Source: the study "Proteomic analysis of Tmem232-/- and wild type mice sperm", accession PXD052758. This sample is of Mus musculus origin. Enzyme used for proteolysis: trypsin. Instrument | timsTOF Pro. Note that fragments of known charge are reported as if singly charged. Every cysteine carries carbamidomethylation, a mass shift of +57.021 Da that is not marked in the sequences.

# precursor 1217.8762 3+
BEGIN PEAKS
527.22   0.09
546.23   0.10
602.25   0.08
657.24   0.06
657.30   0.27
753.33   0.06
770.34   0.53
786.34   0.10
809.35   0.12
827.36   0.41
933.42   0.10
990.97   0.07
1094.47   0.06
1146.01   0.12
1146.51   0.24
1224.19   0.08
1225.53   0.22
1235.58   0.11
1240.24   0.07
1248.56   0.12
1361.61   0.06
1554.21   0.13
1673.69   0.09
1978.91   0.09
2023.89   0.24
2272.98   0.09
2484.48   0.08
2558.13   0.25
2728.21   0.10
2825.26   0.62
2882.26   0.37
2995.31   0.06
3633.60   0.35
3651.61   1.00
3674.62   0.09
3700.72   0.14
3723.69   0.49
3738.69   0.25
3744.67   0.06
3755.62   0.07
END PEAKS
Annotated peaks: 657.30 -> y5; 786.34 -> y6 +E; 933.42 -> y7 +F; 1673.69 -> y15; 2023.89 -> y19; 1146.01 -> y22^2+ +PP[+15.9949]G; 2558.13 -> y25 +PP[+15.9949]G; 2728.21 -> y27 +P[+15.9949]G; 2825.26 -> y28 +P; 2882.26 -> y29 +G; 1554.21 -> y32^2+ +GPA; 602.25 -> b7; 770.34 -> b9 +PA; 827.36 -> b10 +G; 1094.47 -> b13 +PP[+15.9949]G; 1361.61 -> b16 +PP[+15.9949]G; 1978.91 -> b23; 2995.31 -> b33; 2272.98 -> y22-18; 527.22 -> b6-18; 753.33 -> b9-17; 809.35 -> b10-18; 3651.61 -> parent; 1146.51 -> y22^2+ isotope
Ranking:
- GSQGSQGPAGPP[+15.9949]GPP[+15.9949]GPP[+15.9949]GPPGVSGGGYDFGFEGDFYR: 0.30
Neutral mass: 3650.607 Da